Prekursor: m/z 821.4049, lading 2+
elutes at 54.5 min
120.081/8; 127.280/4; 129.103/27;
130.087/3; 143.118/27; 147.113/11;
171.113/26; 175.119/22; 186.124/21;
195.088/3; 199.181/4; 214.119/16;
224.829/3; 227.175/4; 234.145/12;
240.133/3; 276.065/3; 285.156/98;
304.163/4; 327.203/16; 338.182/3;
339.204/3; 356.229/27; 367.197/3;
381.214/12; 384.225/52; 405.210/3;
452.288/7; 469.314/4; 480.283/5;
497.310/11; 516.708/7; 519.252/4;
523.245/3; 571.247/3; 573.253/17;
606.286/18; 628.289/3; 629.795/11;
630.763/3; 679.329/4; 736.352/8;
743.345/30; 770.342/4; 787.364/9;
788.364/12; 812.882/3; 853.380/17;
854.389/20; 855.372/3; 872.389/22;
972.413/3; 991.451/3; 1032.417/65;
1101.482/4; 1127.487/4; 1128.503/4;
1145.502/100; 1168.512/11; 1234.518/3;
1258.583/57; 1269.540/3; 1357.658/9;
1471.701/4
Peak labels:
143.118	a(2)
171.113	b(2)
175.119	y(1)
186.124	internal-NV-CO
199.181	internal-IL-CO
214.119	internal-NV
227.175	internal-IL
285.156	b(3)
304.163	y(2)
327.203	internal-INV
356.229	a(4)
367.197	b(4)-NH3
384.225	b(4)
405.210	y(3)
469.314	a(5)
480.283	b(5)-NH3
497.310	b(5)
516.708	y(8)++
519.252	y(4)
573.253	y(9)++
606.286	y(5)
629.795	y(10)++
679.329	y(11)++
736.352	y(12)++
743.345	y(6)
812.882	prec-NH3++
872.389	y(7)
1032.417	y(8)
1127.487	y(9)-H2O
1145.502	y(9)
1258.583	y(10)
1357.658	y(11)
1471.701	y(12)
Top candidate: GINVILC(cam)EHSNTER [99%]
Theoretical neutral mass: 1640.7941 Da
Mass error: +0.7 ppm
Explained intensity: 77%
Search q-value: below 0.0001
From protein: NIF3-like protein 1 (Nif3l1, Q9EQ80)
Position in protein: 330-343
Order not fixed by the main ion series: G1-I2

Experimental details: Species: Mus musculus. Sample details: genotype: wild type. For digestion, trypsin was used. The fragmentation method was HCD.